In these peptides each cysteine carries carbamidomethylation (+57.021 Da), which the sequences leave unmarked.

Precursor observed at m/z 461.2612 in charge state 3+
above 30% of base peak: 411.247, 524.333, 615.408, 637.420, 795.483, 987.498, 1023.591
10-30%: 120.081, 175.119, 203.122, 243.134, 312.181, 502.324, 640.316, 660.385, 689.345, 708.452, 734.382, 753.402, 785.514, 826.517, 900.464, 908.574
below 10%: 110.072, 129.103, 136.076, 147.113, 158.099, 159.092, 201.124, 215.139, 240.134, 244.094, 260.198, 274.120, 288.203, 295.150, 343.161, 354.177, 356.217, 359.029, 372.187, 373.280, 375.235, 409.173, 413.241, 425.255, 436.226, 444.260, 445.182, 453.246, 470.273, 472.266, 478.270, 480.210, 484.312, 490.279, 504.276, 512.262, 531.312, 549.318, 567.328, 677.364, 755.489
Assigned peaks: [(110.072, "imm H"), (175.119, "y1+"), (201.124, "internal-IS"), (203.122, "a2+"), (244.094, "internal-QD"), (295.150, "y2-NH3+"), (312.181, "y2+"), (343.161, "internal-VQD"), (411.247, "y3+"), (524.333, "y4+"), (567.328, "y10-H2O++"), (637.420, "y5+"), (708.452, "y6+"), (795.483, "y7+"), (908.574, "y8+"), (1023.591, "y9+")]
Hits:
- MVQDISALLVHR [high]
Modifications: none
Chemical formula: C60H104N18O17S
Theoretical neutral mass: 1380.7548 Da
Precursor error: +5.1 ppm
Share of listed intensity explained: 44%
Bonds covered: 9 of 11
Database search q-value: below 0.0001
Order taken from the database: M1-Q3

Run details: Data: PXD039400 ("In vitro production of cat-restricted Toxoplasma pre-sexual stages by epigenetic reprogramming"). Organisms in this study: Homo sapiens and Toxoplasma gondii RH. Sample conditions: strain: RH AP2XII-1 mAID / AP2XI-2 mAID; material: infected human foreskin fibroblast cells; genotype: AP2XII-1 and AP2XI-2 conditional double knockdown (auxin-inducible degron); treatment: indole-3-acetic acid (AP2 depletion); time: 48 h; medium: DMEM with 10% fetal bovine serum. The proteins were cleaved with trypsin. Analysis was carried out on Q Exactive HF.